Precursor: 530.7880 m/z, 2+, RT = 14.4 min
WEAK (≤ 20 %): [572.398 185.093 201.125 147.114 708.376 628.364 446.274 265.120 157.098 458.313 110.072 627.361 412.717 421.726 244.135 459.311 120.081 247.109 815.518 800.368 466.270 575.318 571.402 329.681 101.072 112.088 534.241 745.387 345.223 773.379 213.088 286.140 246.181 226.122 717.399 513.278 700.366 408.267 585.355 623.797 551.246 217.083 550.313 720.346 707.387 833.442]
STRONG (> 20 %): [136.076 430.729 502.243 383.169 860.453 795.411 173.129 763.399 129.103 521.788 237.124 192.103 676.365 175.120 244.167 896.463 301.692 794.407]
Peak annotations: 112.088 is immonium R-NH3; 173.129 is a2; 175.120 is y1; 201.125 is b2; 286.140 is PST internal; 329.681 is y6-H2O++; 345.223 is y3; 421.726 is y8-H2O++; 430.729 is y8++; 446.274 is y4; 521.788 is parent-H2O++; 575.318 is y5; 676.365 is y6; 745.387 is y7-H2O; 763.399 is y7; 773.379 is b8; 860.453 is y8
Sequence: SIPSTETGIR
Assignment confidence: 99%
Chemical formula: C44H77N13O17 | Calculated mass: 1059.5560 Da | Precursor mass error: +5.1 ppm | Explained intensity: 35% | Backbone bonds with an ion: 8 of 9 | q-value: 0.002 | Source protein: DNA integrity scanning protein DisA (disA, A0A1M6MKQ6) | Residues: 92-101 | Precursor neutral mass: 1059.561 Da

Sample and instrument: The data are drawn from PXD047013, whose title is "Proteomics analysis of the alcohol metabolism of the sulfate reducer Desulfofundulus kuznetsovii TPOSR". Taxon: Desulfofundulus sp. TPOSR. Sample conditions: strain: TPOSR (DSM 110707); genome: GCF_011393055.1; material: cells; time: mid-exponential phase. Digest: trypsin. Spectra were acquired by HCD fragmentation; the instrument was Orbitrap Exploris 480.